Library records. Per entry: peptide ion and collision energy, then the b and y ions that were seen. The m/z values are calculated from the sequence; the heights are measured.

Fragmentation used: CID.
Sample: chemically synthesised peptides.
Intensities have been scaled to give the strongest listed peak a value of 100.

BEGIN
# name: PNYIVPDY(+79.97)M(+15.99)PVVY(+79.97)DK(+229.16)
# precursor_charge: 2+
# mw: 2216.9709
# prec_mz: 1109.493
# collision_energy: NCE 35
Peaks
m=375.166 i=12 "b3"; m=376.276 i=12 "y1"; m=488.250 i=20 "b4"; m=491.303 i=4 "y2"; m=587.319 i=29 "b5";
m=588.782 i=7 "y7++"; m=710.297 i=1 "y8++"; m=734.332 i=13 "y3"; m=767.811 i=2 "y9++"; m=799.398 i=6 "b7";
m=816.337 i=23 "y10++"; m=833.401 i=13 "y4"; m=865.871 i=32 "y11++"; m=922.413 i=2 "y12++"; m=932.469 i=3 "y5";
m=1003.945 i=5 "y13++"; m=1029.522 i=37 "y6"; m=1042.428 i=11 "b8"; m=1060.966 i=85 "y14++"; m=1176.557 i=6 "y7";
m=1189.464 i=10 "b9"; m=1286.516 i=1 "b10"; m=1385.585 i=5 "b11"; m=1419.587 i=10 "y8"; m=1484.653 i=5 "b12";
m=1534.614 i=11 "y9"; m=1631.667 i=100 "y10"; m=1727.683 i=2 "b13"; m=1730.735 i=19 "y11"; m=1842.710 i=6 "b14";
m=1843.819 i=4 "y12"
END

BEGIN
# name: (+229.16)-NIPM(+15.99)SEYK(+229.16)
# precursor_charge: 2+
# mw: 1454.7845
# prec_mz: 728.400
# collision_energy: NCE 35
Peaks
m=344.213 i=67 "b1"; m=457.297 i=100 "b2"; m=539.339 i=33 "y2"; m=917.460 i=11 "b6"; m=999.502 i=89 "y6"
END

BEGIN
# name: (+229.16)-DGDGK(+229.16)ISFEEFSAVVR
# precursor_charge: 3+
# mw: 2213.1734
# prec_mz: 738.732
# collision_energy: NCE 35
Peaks
m=274.187 i=1 "y2"; m=345.197 i=7 "b1"; m=373.256 i=2 "y3"; m=402.219 i=2 "b2"; m=444.293 i=2 "y4";
m=466.266 i=7 "b5++"; m=517.246 i=48 "b3"; m=522.808 i=13 "b6++"; m=531.325 i=2 "y5"; m=566.324 i=10 "b7++";
m=574.267 i=4 "b4"; m=639.858 i=5 "b8++"; m=642.335 i=2 "y11++"; m=678.393 i=12 "y6"; m=704.380 i=33 "b9++";
m=768.901 i=25 "b10++"; m=807.436 i=8 "y7"; m=820.964 i=1 "y12++"; m=842.435 i=6 "b11++"; m=849.475 i=100 "y13++";
m=885.951 i=3 "b12++"; m=906.988 i=6 "y14++"; m=921.470 i=20 "b13++"; m=935.499 i=18 "y15++"; m=936.479 i=16 "y8";
m=971.004 i=23 "b14++"; m=1020.538 i=12 "b15++"; m=1044.609 i=1 "b6"; m=1083.547 i=4 "y9"; m=1170.579 i=7 "y10"
END

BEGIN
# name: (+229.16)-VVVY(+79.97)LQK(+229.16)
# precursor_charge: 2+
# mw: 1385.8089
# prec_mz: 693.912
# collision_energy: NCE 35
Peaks
m=329.239 i=69 "b1"; m=376.276 i=32 "y1"; m=428.307 i=62 "b2"; m=480.262 i=1 "y5++"; m=504.334 i=19 "y2";
m=527.375 i=30 "b3"; m=529.796 i=3 "y6++"; m=617.418 i=23 "y3"; m=770.405 i=15 "b4"; m=860.448 i=33 "y4";
m=883.489 i=15 "b5"; m=959.516 i=70 "y5"; m=1011.548 i=27 "b6"; m=1058.585 i=100 "y6"
END

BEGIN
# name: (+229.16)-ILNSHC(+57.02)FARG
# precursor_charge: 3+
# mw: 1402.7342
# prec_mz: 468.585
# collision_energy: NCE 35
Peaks
m=225.627 i=2 "y4++"; m=232.140 i=2 "y2"; m=303.178 i=8 "y3"; m=305.642 i=3 "y5++"; m=343.254 i=5 "b1";
m=374.171 i=36 "y6++"; m=397.740 i=22 "b5++"; m=417.687 i=12 "y7++"; m=450.246 i=51 "y4"; m=456.338 i=9 "b2";
m=474.709 i=1 "y8++"; m=477.755 i=9 "b6++"; m=531.251 i=5 "y9++"; m=551.289 i=6 "b7++"; m=570.381 i=24 "b3";
m=586.808 i=3 "b8++"; m=610.277 i=100 "y5"; m=657.413 i=42 "b4"; m=747.336 i=6 "y6"; m=794.472 i=4 "b5";
m=834.368 i=1 "y7"
END

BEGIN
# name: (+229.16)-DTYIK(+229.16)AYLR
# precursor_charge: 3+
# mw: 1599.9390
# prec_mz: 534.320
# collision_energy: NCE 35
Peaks
m=175.119 i=15 "y1"; m=288.203 i=2 "y2"; m=345.197 i=16 "b1"; m=440.284 i=4 "y5++"; m=446.245 i=5 "b2";
m=451.266 i=3 "y3"; m=496.826 i=7 "y6++"; m=522.303 i=8 "y4"; m=540.329 i=17 "b5++"; m=575.847 i=42 "b6++";
m=578.358 i=9 "y7++"; m=609.308 i=9 "b3"; m=628.882 i=56 "y8++"; m=657.379 i=62 "b7++"; m=713.921 i=52 "b8++";
m=722.392 i=100 "b4"; m=879.561 i=1 "y5"
END

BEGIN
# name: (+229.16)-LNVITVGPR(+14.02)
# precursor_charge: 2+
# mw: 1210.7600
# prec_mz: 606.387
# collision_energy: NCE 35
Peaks
m=189.135 i=9 "y1"; m=286.187 i=59 "y2"; m=343.254 i=37 "b1"; m=442.277 i=9 "y4"; m=457.297 i=36 "b2";
m=543.325 i=25 "y5"; m=556.366 i=56 "b3"; m=656.409 i=46 "y6"; m=669.450 i=32 "b4"; m=755.477 i=24 "y7";
m=770.497 i=30 "b5"; m=869.520 i=100 "y8"; m=926.587 i=46 "b7"; m=1023.640 i=10 "b8"
END

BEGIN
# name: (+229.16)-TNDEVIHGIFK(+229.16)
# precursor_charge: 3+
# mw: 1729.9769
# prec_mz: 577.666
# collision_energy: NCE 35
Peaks
m=376.276 i=16 "y1"; m=415.758 i=52 "y5++"; m=472.300 i=7 "y6++"; m=519.775 i=44 "b7++"; m=521.834 i=5 "y7++";
m=523.344 i=67 "y2"; m=548.285 i=82 "b8++"; m=560.288 i=18 "b3"; m=586.355 i=7 "y8++"; m=604.827 i=22 "b9++";
m=636.428 i=27 "y3"; m=678.361 i=6 "b10++"; m=689.330 i=16 "b4"; m=693.450 i=100 "y4"; m=788.399 i=52 "b5";
m=830.509 i=17 "y5"; m=901.483 i=73 "b6"; m=943.593 i=2 "y6"
END

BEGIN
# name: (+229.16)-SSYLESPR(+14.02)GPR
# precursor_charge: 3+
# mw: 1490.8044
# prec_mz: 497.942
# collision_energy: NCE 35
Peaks
m=165.100 i=1 "y3++"; m=175.119 i=5 "y1"; m=250.159 i=1 "y4++"; m=272.172 i=1 "y2"; m=298.685 i=7 "y5++";
m=317.202 i=3 "b1"; m=329.193 i=12 "y3"; m=342.201 i=100 "y6++"; m=404.234 i=5 "b2"; m=406.722 i=2 "y7++";
m=463.264 i=5 "y8++"; m=544.796 i=3 "y9++"; m=567.298 i=24 "b3"; m=582.317 i=5 "b8++"; m=588.312 i=6 "y10++";
m=596.363 i=3 "y5"; m=610.827 i=3 "b9++"; m=659.354 i=11 "b10++"; m=680.382 i=16 "b4"; m=683.395 i=1 "y6";
m=809.424 i=40 "b5"; m=896.456 i=4 "b6"
END

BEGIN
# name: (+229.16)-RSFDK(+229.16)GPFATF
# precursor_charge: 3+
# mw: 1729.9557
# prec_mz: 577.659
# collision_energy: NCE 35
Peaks
m=166.086 i=4 "y1"; m=193.639 i=3 "b1++"; m=237.155 i=6 "b2++"; m=267.134 i=14 "y2"; m=310.690 i=3 "b3++";
m=368.203 i=100 "b4++"; m=386.271 i=3 "b1"; m=473.303 i=4 "b2"; m=485.239 i=3 "y4"; m=498.789 i=8 "y7++";
m=546.832 i=15 "b5++"; m=556.303 i=17 "y8++"; m=620.372 i=3 "b3"; m=623.869 i=4 "b7++"; m=629.837 i=1 "y9++";
m=639.314 i=6 "y6"; m=697.403 i=42 "b8++"; m=732.922 i=82 "b9++"; m=735.399 i=18 "b4"; m=783.446 i=24 "b10++";
m=996.572 i=34 "y7"
END